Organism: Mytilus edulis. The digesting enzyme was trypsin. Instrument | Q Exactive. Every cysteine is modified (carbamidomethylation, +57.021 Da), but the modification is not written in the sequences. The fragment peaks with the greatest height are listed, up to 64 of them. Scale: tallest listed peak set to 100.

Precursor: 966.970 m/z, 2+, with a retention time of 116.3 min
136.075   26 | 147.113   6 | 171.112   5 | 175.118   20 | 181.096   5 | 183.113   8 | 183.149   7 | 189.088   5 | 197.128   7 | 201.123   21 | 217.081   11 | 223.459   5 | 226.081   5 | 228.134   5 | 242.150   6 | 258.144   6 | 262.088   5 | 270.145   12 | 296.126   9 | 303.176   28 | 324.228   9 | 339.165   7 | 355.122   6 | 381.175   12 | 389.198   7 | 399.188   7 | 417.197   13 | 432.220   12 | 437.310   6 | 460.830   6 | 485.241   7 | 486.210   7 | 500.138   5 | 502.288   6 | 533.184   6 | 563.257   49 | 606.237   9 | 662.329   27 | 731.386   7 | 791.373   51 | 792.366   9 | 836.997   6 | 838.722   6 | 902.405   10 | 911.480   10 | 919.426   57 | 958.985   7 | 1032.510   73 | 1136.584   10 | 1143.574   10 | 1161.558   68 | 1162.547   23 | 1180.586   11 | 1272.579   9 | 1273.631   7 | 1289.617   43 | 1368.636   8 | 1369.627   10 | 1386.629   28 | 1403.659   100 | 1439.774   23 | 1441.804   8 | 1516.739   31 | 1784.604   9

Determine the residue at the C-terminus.
Arginine (R)

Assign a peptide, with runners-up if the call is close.
LSSELNQELQEVMEQR (0.99)

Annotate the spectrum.
175.118 (y1) | 183.113 (b2-H2O) | 189.088 (internal SE-CO) | 201.123 (b2) | 217.081 (internal SE) | 228.134 (internal LN) | 242.150 (internal LQ) | 270.145 (b3-H2O) | 303.176 (y2) | 399.188 (b4-H2O) | 417.197 (b4) | 432.220 (y3) | 563.257 (y4) | 662.329 (y5) | 791.373 (y6) | 902.405 (y7-NH3) | 919.426 (y7) | 1032.510 (y8) | 1161.558 (y9) | 1272.579 (y10-NH3) | 1289.617 (y10) | 1386.629 (y11-NH3) | 1403.659 (y11) | 1516.739 (y12)

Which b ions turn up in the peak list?
b2 and b4.

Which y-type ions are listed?
y1, y2, y3, y4, y5, y6, y7, y8, y9, y10, y11 and y12.

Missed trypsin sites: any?
No missed cleavages.

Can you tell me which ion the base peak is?
m/z 1403.659 is y11: the last 11 residues (NQELQEVMEQR), charge 1+.